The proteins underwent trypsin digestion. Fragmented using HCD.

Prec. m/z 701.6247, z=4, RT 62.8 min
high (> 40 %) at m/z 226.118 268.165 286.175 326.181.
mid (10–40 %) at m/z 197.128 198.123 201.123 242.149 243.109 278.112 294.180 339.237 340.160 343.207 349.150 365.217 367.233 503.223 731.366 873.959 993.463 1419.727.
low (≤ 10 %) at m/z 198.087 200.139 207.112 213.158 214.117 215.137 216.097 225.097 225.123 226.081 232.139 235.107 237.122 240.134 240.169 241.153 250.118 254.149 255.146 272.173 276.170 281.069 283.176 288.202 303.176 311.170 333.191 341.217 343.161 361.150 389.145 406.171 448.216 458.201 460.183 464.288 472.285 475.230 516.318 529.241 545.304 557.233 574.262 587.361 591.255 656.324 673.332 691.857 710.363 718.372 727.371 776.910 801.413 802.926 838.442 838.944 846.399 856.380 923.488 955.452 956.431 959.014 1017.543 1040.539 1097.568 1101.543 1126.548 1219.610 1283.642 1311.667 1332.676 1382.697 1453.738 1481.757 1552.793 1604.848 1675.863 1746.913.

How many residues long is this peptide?
Peptide length = 25 residues.

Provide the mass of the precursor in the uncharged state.
2802.470 Da, i.e. (m/z − 1.00728) × 4.

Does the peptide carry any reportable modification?
Yes. Present: carbamidomethylation on K13.

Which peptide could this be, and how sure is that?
{"ALTVPQNYAVAAK[Carbamidomethyl]SLSDRFSYVAFK": "fairly high"}

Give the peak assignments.
242.149 is internal AVA | 268.165 is b3-H2O+ | 276.170 is y2-H2O+ | 286.175 is b3+ | 294.180 is y2+ | 340.160 is internal PQN | 349.150 is internal NYA | 365.217 is y3+ | 367.233 is b4-H2O+ | 406.171 is internal QNY | 448.216 is internal NYAV | 464.288 is y4+ | 503.223 is internal PQNY | 574.262 is internal PQNYA | 673.332 is internal PQNYAV | 710.363 is y12++ | 802.926 is y13++ | 838.442 is y14++ | 838.944 is y14++ iso1 | 873.959 is y15++ | 923.488 is y16++ | 959.014 is y17++ | 1017.543 is y8+ | 1040.539 is y18++ | 1097.568 is y19++ | 1219.610 is y10+ | 1332.676 is y11+ | 1419.727 is y12+ | 1604.848 is y13+ | 1675.863 is y14+ | 1746.913 is y15+

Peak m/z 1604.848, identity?
m/z 1604.848 is assigned as y13+, that is, the last 13 residues (KSLSDRFSYVAFK), charge 1+.

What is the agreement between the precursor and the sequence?
The deviation from the calculated m/z of 701.6249 is -0.3 ppm.

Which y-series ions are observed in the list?
y2, y3, y4, y8, y10, y11, y12, y13, y14, y15, y16, y17, y18 and y19.

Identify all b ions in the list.
b3.